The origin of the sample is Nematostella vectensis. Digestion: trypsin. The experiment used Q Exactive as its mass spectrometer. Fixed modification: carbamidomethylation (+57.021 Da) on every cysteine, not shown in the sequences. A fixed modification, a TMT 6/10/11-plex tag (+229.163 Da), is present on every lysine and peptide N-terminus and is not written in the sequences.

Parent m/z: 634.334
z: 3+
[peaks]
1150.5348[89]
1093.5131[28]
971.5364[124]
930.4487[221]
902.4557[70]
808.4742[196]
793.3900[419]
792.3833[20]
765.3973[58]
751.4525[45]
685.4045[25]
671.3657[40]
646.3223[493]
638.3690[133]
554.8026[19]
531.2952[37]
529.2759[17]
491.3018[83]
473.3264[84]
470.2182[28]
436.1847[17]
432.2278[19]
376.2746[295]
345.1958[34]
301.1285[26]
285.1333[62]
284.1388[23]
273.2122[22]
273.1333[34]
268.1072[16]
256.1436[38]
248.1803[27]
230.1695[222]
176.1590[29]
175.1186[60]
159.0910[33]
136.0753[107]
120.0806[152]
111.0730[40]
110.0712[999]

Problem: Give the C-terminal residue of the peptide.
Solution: K, lysine.

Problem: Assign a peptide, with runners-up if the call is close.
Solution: DSVDFHYGLFDK
Match confidence: 0.99
Not ruled out: none close

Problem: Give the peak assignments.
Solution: imm H (110.0712) | imm H isotope (111.0730) | imm F (120.0806) | imm Y (136.0753) | tag ion (230.1695) | int. HY-CO (273.1333) | int. FH (285.1333) | int. HY (301.1285) | b1 (345.1958) | y1 (376.2746) | b2 (432.2278) | y2 (491.3018) | b3 (531.2952) | y7++ (554.8026) | y3 (638.3690) | b4 (646.3223) | y4 (751.4525) | a5 (765.3973) | b5 (793.3900) | y5 (808.4742) | a6 (902.4557) | b6 (930.4487) | y6 (971.5364) | b7 (1093.5131) | b8 (1150.5348)

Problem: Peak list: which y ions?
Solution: y1, y2, y3, y4, y5, y6 and y7.

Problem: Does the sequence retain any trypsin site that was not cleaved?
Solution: Zero.

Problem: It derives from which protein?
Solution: ATP-dependent RNA helicase (NEMVEDRAFT_v1g213101, A7SJ72), residues 390 to 401.

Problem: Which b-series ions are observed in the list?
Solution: b1, b2, b3, b4, b5, b6, b7 and b8.